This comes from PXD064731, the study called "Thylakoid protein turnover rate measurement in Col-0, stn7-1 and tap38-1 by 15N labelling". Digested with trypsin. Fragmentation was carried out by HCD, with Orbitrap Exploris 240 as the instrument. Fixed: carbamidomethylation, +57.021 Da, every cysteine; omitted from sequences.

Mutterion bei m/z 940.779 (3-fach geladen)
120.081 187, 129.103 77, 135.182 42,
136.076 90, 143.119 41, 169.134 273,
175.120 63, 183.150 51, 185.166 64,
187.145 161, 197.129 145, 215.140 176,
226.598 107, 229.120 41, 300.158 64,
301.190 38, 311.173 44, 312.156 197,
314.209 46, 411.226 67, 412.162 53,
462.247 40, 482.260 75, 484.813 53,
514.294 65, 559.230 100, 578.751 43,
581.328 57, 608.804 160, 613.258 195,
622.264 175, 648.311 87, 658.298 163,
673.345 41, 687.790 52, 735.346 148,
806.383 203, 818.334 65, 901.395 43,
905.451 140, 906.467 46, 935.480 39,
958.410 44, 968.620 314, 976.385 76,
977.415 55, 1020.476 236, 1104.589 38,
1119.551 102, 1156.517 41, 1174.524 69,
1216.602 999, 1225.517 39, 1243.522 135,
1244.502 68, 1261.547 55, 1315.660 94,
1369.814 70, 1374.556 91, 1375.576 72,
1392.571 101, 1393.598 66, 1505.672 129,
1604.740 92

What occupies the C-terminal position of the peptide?
R (arginine).

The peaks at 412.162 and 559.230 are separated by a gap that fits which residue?
Gap: 147.068 | Match: phenylalanine (F) | Residue mass: 147.068

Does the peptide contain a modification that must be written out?
Yes. To be listed: cyclisation to pyroglutamate on the N-terminus.

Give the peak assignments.
- 175.120: y1 +R
- 462.247: y3 +TW
- 648.311: y5 +GE
- 735.346: y6 +S
- 806.383: y7 +A
- 905.451: y8 +V
- 1020.476: y9 +D
- 1119.551: y10 +V
- 1216.602: y11 +P
- 608.804: y11^2
- 1315.660: y12 +V
- 412.162: b3 +[Gln->pyro-Glu]-QHY
- 559.230: b4 +F
- 658.298: b5 +V
- 818.334: b6 +C
- 1261.547: b11
- 1392.571: b12 +M
- 1505.672: b13 +L
- 1604.740: b14 +V
- 578.751: b10-H2O^2
- 1243.522: b11-H2O
- 1244.502: b11-NH3
- 622.264: b11-H2O^2
- 1374.556: b12-H2O
- 687.790: b12-H2O^2
- 169.134: int(VP-CO)
- 197.129: int(VP)
- 312.156: int(PVD)
- 411.226: int(VPVD)
- 482.260: int(PVDVA)
- 120.081: Imm-F
- 136.076: Imm-Y

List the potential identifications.
[Gln->pyro-Glu]-QHYFVCTGPTSMLVPVDVASGETWR [0.99]

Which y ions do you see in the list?
y1, y3, y5, y6, y7, y8, y9, y10, y11 and y12.

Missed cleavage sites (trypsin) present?
Missed cleavages: none.